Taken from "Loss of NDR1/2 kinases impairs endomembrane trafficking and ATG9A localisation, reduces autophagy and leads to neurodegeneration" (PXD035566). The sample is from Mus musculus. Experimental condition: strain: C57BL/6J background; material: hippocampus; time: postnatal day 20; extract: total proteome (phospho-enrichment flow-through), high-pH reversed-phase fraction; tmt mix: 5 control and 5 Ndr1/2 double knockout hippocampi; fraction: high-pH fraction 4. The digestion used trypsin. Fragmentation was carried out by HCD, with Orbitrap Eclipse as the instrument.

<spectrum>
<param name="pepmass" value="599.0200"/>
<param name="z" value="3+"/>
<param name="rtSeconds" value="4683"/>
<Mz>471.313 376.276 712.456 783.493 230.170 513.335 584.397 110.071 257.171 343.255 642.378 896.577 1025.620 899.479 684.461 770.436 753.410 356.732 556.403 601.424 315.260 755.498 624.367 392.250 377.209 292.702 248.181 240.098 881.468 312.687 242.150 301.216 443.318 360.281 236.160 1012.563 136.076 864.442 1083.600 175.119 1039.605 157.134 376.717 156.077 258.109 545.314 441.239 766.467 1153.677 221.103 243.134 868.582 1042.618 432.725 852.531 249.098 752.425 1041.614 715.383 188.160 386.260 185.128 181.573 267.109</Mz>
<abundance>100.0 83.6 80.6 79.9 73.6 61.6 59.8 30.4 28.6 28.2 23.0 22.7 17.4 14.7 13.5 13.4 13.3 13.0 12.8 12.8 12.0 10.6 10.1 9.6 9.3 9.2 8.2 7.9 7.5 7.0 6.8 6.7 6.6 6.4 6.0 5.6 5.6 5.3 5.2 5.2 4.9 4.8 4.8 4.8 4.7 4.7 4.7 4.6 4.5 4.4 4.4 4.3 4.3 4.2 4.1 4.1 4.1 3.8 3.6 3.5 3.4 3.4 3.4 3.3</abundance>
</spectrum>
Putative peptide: [+229.1629]-LQLQALEQEHK[+229.1629] (99%)
Modified residues: a TMT 6/10/11-plex tag on the N-terminus and a TMT 6/10/11-plex tag on K11
Precursor mass error: -1.3 ppm
Share of listed intensity explained: 87%
Bonds covered: 10 of 10
Source protein: Cortactin-binding protein 2 (Cttnbp2, B9EJA2)
Protein positions: 143-153
Organism: Mus musculus
Measured neutral mass: 1794.038 Da
Order taken from the database: none
Annotated peaks:
m/z 376.276: y(1)
m/z 513.335: y(2)
m/z 257.171: y(2) 2+
m/z 642.378: y(3)
m/z 770.436: y(4)
m/z 899.479: y(5)
m/z 1012.563: y(6)
m/z 1083.600: y(7)
m/z 343.255: b(1)
m/z 471.313: b(2)
m/z 584.397: b(3)
m/z 712.456: b(4)
m/z 783.493: b(5)
m/z 896.577: b(6)
m/z 1025.620: b(7)
m/z 1153.677: b(8)
m/z 624.367: y(3)-H2O
m/z 312.687: y(3)-H2O 2+
m/z 752.425: y(4)-H2O
m/z 753.410: y(4)-NH3
m/z 376.717: y(4)-H2O 2+
m/z 377.209: y(4)-NH3 2+
m/z 881.468: y(5)-H2O
m/z 441.239: y(5)-H2O 2+
m/z 766.467: b(5)-NH3
m/z 315.260: a(1)
m/z 443.318: a(2)
m/z 556.403: a(3)
m/z 684.461: a(4)
m/z 755.498: a(5)
m/z 868.582: a(6)
m/z 157.134: internal AL-CO
m/z 185.128: internal AL
m/z 240.098: internal EQ-H2O
m/z 242.150: internal QL
m/z 243.134: internal LE
m/z 249.098: internal EH-H2O
m/z 258.109: internal EQ
m/z 267.109: internal EH
m/z 110.071: imm(H)
m/z 230.170: cleaved tag